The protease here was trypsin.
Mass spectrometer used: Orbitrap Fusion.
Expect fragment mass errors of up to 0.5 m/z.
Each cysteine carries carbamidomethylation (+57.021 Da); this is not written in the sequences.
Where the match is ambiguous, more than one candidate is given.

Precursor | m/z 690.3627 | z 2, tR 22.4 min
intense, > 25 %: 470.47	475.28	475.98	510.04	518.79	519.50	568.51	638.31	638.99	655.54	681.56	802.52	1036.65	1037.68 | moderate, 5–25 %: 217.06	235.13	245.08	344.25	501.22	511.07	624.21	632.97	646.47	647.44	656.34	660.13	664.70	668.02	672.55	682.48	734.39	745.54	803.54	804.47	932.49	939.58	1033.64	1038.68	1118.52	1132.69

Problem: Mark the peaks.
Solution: 518.79 y10++, 1036.65 y10, 568.51 y11++, 1037.68 y10 13C, 681.56 prec-H2O++, 802.52 y8, 470.47 y9++, 632.97 y12++, 245.08 b2, 646.47 y6, 734.39 b7, 1132.69 b11, 1118.52 y11-NH3, 803.54 y8 13C, 344.25 b3, 647.44 y6 13C, 1033.64 b10, 939.58 y9, 745.54 y7, 217.06 a2

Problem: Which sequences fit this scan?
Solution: DEVPHGVAVEVTK
Posterior probability: 99%

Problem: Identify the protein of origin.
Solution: GTPase Era (era, A0AAC9QXW8), residues 212 to 224; number of other genes with the same peptide: 1.

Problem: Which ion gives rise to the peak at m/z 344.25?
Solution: m/z: 344.25 | Ion: b3 | Description: the first 3 residues (DEV), charge 1+

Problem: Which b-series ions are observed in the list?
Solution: b2, b3, b7, b10 and b11.